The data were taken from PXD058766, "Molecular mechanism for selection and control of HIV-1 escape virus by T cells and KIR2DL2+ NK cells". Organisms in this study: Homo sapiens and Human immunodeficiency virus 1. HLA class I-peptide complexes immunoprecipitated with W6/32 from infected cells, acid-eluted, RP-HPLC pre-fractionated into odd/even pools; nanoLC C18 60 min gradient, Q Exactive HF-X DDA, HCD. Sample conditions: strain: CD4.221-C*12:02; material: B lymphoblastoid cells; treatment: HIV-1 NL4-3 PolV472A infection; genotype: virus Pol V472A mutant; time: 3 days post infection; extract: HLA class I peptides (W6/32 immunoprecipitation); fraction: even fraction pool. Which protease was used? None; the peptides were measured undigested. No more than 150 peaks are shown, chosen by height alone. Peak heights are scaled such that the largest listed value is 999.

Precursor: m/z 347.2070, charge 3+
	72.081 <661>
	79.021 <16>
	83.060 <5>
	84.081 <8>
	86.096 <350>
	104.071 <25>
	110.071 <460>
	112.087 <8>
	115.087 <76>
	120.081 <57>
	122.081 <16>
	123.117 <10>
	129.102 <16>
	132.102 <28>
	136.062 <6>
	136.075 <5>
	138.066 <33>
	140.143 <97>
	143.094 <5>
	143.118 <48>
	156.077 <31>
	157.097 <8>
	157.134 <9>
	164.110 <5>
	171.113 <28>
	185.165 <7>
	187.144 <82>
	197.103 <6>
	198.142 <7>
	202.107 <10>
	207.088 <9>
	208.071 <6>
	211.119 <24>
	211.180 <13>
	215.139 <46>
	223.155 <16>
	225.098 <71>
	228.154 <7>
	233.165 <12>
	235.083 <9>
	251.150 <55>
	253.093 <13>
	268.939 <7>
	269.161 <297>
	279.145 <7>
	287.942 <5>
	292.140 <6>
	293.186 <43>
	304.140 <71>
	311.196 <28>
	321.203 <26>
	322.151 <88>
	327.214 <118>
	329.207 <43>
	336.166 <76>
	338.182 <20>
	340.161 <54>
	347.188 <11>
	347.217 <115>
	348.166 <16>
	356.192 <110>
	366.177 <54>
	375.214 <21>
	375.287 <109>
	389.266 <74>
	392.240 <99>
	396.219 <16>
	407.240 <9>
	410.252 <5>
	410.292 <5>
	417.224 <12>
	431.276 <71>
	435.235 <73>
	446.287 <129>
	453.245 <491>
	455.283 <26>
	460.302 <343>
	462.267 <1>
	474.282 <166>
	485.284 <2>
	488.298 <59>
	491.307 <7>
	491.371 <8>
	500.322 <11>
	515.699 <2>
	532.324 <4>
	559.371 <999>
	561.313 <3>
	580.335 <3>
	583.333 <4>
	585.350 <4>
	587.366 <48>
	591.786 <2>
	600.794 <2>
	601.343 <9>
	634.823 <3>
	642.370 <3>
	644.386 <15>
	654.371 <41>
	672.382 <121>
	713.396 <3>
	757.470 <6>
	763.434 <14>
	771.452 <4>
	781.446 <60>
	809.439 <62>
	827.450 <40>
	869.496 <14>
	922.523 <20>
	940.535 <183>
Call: VARFIPSHL
Confidence: 99%
Mods: none; Formula: C49H78N14O11; Theoretical neutral mass: 1038.5974 Da; Share of listed intensity explained: 67%; Protein's organism: Homo sapiens; Measured neutral mass: 1038.599 Da
Ions assigned: imm V at 72.08, imm L/I at 86.10, imm H at 110.07, imm R-NH3 at 112.09, imm F at 120.08, y1 at 132.10, a2 at 143.12, b3++ at 164.11, b2 at 171.11, internal-SH-CO at 197.10, internal-SH-H2O at 207.09, internal-SH at 225.10, y2-H2O at 251.15, y2 at 269.16, internal-PSH-H2O at 304.14, internal-PSH at 322.15, b3 at 327.21, y3-H2O at 338.18, y3 at 356.19, internal-ARF at 375.21, y4-H2O at 435.24, a4 at 446.29, y4 at 453.25, b4 at 474.28, internal-ARFI at 488.30, a5 at 559.37, b5 at 587.37, y6 at 713.40, b7 at 771.45, y7 at 869.50, y8-H2O at 922.52, y8 at 940.54